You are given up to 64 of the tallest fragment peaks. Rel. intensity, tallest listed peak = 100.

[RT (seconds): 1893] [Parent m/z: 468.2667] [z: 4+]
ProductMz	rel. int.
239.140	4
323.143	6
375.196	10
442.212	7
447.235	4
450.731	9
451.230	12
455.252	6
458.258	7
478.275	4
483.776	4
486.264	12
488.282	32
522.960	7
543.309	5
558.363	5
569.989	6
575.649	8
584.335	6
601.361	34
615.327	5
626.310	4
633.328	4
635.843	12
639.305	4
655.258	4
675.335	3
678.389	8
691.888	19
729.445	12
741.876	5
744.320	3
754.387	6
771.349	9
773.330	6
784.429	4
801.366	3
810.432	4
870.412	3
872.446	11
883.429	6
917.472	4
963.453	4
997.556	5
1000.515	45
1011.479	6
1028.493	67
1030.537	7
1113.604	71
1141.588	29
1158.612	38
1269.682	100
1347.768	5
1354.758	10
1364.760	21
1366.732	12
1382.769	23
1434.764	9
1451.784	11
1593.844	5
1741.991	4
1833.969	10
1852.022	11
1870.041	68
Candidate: (ac)-M(ox)ALKLIHKEFLELAR
Est. probability: 0.60
Could also be: none close
Matched peaks: y4 at 488.282, y5-NH3 at 584.335, y5 at 601.361, b11++ at 691.888, b10 at 1269.682, b11-H2O at 1364.760, b11 at 1382.769, prec at 1870.041

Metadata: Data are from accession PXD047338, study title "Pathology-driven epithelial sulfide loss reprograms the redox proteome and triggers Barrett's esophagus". The sample was prepared from Homo sapiens. Recorded for this sample: material: esophageal biopsy. Cleaved with trypsin. The peptides were measured on timsTOF Pro 2.